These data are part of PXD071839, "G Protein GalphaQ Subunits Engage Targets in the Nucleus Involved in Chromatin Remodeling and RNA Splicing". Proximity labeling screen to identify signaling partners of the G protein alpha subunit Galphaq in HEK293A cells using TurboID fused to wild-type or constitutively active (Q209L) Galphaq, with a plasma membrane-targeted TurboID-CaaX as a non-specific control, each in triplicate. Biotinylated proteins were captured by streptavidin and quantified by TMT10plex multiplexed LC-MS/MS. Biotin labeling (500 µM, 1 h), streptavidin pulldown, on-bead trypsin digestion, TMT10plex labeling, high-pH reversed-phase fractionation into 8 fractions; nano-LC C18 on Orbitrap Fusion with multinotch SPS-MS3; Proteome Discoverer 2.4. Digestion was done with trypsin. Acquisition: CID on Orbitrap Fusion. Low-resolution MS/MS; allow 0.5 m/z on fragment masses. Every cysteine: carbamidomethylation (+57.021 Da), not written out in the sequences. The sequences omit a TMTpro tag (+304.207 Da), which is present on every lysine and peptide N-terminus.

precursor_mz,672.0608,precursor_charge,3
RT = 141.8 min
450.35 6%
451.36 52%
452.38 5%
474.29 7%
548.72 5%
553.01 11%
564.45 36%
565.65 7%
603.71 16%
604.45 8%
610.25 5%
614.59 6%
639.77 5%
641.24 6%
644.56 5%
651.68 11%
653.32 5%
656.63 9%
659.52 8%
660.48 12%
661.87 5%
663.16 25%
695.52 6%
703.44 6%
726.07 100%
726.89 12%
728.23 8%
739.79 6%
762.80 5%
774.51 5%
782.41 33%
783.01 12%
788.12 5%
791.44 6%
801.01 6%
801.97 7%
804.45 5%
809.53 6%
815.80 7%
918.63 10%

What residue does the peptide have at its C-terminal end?
That is lysine (K).

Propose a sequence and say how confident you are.
SVIVSQWTNMLK [99%]

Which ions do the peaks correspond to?
451.36 (y1+), 452.38 (y1+ 13C), 553.01 (b7++), 564.45 (y2+), 604.45 (b3+), 651.68 (b9-H2O++), 656.63 (y8++), 660.48 (b9++), 695.52 (y3+), 703.44 (b4+), 726.07 (b10++), 782.41 (b11++), 809.53 (y4+), 918.63 (b6+)

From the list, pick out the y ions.
y1, y2, y3, y4 and y8.